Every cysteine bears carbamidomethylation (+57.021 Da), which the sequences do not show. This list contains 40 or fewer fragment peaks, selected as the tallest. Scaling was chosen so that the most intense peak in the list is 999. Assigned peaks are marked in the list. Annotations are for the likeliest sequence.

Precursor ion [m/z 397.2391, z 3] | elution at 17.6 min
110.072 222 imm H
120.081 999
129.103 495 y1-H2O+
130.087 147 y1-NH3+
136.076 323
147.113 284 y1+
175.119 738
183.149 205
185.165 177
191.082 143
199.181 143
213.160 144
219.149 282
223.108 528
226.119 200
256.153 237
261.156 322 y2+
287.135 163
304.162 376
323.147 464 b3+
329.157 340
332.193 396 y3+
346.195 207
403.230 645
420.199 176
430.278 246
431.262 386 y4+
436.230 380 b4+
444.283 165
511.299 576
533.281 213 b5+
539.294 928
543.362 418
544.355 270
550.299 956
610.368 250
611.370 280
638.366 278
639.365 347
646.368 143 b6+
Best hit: ANHIPLLVANK
Certainty: almost certain
Modifications: none
Monoisotopic mass: 1188.6979 Da
Precursor error: -2.0 ppm
Intensity explained: 24%
Backbone bonds with an ion: 8 of 10
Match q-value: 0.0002
Organism: Vibrio cholerae
Another precursor seems to contribute: DGRPIVFVER, charge 3, m/z 396.56; its peaks: 175.119 [y1+], 304.162 [y2+], 329.157 [b3+], 403.230 [y3+], 539.294 [b5+], 550.299 [y4+], 638.366 [b6+]

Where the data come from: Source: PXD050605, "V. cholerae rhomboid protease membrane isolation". The sample is from Vibrio cholerae O1 biovar El Tor str. N16961. The sample: strain: N16961; material: membrane fraction; fraction: gel band 10. Proteins were cut into peptides with trypsin. These spectra were measured on Orbitrap Fusion Lumos.